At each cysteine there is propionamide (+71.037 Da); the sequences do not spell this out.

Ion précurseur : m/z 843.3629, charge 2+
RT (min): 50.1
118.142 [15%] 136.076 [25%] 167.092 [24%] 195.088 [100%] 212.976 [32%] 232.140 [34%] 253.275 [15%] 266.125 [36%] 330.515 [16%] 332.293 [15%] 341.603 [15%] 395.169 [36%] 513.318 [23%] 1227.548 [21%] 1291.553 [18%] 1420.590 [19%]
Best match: GHAELDTAFM[Oxidation]YSDGR 90%
PTMs: oxidation on M10
Elemental formula: C71H104N20O26S
Precursor mass error: -2.3 ppm
Bonds covered: 4 of 14
Source protein: Aldo-keto reductase family 7 member A2 (AKR7A2, A0AAA9S338)
Residues: 186-200
Measured neutral mass: 1684.711 Da
Residues whose order the peaks leave open: G1-H2, L5-D13, G14-R15
What each peak is: imm(Y) (136.08), a2+ (167.09), b2+ (195.09), y2+ (232.14), b3+ (266.13), b4+ (395.17), y11+ (1291.55), y12+ (1420.59)

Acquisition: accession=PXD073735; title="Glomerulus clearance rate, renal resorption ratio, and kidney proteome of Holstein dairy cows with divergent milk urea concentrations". This sample is of Bos taurus origin. Sample details: strain: German Holstein; material: kidney cortex and medulla; medium: total mixed ration, 15% crude protein. Cleavage enzyme: trypsin. These spectra were measured on Q Exactive HF.